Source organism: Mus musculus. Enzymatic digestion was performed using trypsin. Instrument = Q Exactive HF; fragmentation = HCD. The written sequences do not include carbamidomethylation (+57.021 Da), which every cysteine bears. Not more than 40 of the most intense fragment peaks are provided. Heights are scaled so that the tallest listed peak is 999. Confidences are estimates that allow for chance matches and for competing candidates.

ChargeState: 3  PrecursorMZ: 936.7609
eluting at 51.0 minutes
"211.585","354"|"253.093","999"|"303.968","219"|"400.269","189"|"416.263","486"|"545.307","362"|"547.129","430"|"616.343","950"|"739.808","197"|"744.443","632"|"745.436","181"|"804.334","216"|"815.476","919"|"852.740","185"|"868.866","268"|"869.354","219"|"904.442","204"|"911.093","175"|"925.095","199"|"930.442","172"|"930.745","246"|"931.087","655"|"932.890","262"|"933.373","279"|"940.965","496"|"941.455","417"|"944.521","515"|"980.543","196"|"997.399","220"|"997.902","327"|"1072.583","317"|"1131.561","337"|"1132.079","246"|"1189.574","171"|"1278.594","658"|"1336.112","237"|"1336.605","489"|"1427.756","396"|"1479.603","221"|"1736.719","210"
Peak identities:
416.263: y3+
545.307: y4+
616.343: y5+
744.443: y6+
815.476: y7+
944.521: y8+
1278.594: y20++
1336.112: y21++
253.093: b2+
932.890: b14++
997.399: b15++
1189.574: y19-H2O++
931.087: p-NH3+++
997.902: b15++ isotope
1336.605: y21++ isotope
Match: HDCDLLREQYEEEM(+15.99)EAKAELQR - strong
Mass error: +4.2 ppm
Taxon: Mus musculus
Neutral mass: 2807.261 Da
Stretches of unproven order: C3-M14, L20-R22